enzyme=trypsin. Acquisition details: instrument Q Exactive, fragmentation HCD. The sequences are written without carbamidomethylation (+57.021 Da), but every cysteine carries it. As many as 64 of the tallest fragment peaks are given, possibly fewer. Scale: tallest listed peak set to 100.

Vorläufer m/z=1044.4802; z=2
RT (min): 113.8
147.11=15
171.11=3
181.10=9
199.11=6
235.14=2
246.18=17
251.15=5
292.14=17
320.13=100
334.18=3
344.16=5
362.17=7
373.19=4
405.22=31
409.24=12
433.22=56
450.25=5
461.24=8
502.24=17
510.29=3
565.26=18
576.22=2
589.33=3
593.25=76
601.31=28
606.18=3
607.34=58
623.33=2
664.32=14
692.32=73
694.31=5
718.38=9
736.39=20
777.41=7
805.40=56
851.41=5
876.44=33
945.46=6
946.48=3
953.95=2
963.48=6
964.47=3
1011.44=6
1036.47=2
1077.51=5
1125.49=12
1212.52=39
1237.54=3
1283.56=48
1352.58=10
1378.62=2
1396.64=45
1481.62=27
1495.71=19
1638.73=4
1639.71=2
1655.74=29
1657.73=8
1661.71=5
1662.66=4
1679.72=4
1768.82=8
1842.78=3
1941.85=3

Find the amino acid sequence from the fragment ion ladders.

The precursor has m/z 1044.4802 and charge 2+, which gives a neutral mass of 2086.946 Da.

y ladder (C-terminus first), start = water + proton (19.018):
y1 147.11: +128.09 = K
y2 246.18: +99.07 = V
y3 409.24: +163.06 = Y
y4 510.29: +101.05 = T
y5 607.34: +97.05 = P
y6 736.39: +129.05 = E
y7 851.41: +115.02 = D
y8 1011.44: +160.03 = C(+57.02)
y9 1125.49: +114.05 = N
y10 1212.52: +87.03 = S
y11 1283.56: +71.04 = A
y12 1396.64: +113.08 = L/I
y13 1495.71: +99.07 = V
y14 1655.74: +160.03 = C(+57.02)
y15 1768.82: +113.08 = L/I
Step from the final y ion to the whole peptide (MH+): 319.13 = an unassigned stretch

b ladder as read from the N-terminus, with a proton (1.007) as the base:
b? 320.13: +319.12 = an unassigned stretch
b? 433.22: +113.09 = L/I
b? 593.25: +160.03 = C(+57.02)
b? 692.32: +99.07 = V
b? 805.40: +113.08 = L/I
b? 876.44: +71.04 = A
b? 963.48: +87.04 = S
b? 1077.51: +114.03 = N
b? 1237.54: +160.03 = C(+57.02)
b? 1352.58: +115.04 = D
b? 1481.62: +129.04 = E
b? 1679.72: +198.10 = possibly P + T
b? 1842.78: +163.06 = Y
b? 1941.85: +99.07 = V
MH+ less water exceeds the last b ion by 128.09, corresponding to K

These steps get as far as [gap 319.12]LCVLASNCDEPTYVK, leaving the gaps open. Mass does not tell L from I, so L stands for either.

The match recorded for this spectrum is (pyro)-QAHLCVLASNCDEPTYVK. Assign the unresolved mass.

319.12 Da is (pyro)-QAH, whose residues add up to 319.128.
The whole peptide comes to 2086.945 Da, against 2086.946 measured.

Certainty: 99%
Peaks accounted for: 147.11 is y1 | 171.11 is PT-CO internal | 181.10 is PT-H2O internal | 199.11 is PT internal | 246.18 is y2 | 251.15 is HL internal | 292.14 is a3 | 320.13 is b3 | 344.16 is PTY-H2O internal | 362.17 is PTY internal | 373.19 is LCV internal | 405.22 is a4 | 409.24 is y3 | 433.22 is b4 | 461.24 is PTYV internal | 510.29 is y4 | 565.26 is a5 | 576.22 is b5-NH3 | 589.33 is y5-H2O | 593.25 is b5 | 607.34 is y5 | 664.32 is a6 | 692.32 is b6 | 718.38 is y6-H2O | 736.39 is y6 | 777.41 is a7 | 805.40 is b7 | 851.41 is y7 | 876.44 is b8 | 945.46 is b9-H2O | 963.48 is b9 | 1011.44 is y8 | 1077.51 is b10 | 1125.49 is y9 | 1212.52 is y10 | 1237.54 is b11 | 1283.56 is y11 | 1352.58 is b12 | 1378.62 is y12-H2O | 1396.64 is y12 | 1481.62 is b13 | 1495.71 is y13 | 1638.73 is y14-NH3 | 1655.74 is y14 | 1661.71 is b15-H2O | 1679.72 is b15 | 1768.82 is y15 | 1842.78 is b16 | 1941.85 is b17